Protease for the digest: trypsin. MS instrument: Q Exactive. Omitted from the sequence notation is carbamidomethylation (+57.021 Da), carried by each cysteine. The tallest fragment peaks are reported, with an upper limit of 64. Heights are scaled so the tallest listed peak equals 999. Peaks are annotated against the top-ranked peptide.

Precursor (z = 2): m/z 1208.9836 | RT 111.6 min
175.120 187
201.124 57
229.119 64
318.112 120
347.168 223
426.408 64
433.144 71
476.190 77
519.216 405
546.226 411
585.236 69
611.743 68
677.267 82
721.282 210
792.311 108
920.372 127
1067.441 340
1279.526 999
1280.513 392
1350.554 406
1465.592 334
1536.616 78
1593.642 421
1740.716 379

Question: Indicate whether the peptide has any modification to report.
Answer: No, none to report.

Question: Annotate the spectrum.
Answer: 175.120 (y(1)); 347.168 (y(3)); 519.216 (y(5)); 721.282 (y(7)); 792.311 (y(8)); 920.372 (y(10)); 1067.441 (y(11)); 1279.526 (y(13)); 1465.592 (y(15)); 1536.616 (y(16)); 1593.642 (y(17)); 1740.716 (y(18)); 229.119 (b(2)); 546.226 (b(5)); 677.267 (b(6)); 1350.554 (b(13)); 201.124 (a(2)); 318.112 (internal MDA)

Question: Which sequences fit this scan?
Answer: DLMDAMFGADAPDFGAASDGDGDR
Certainty: firm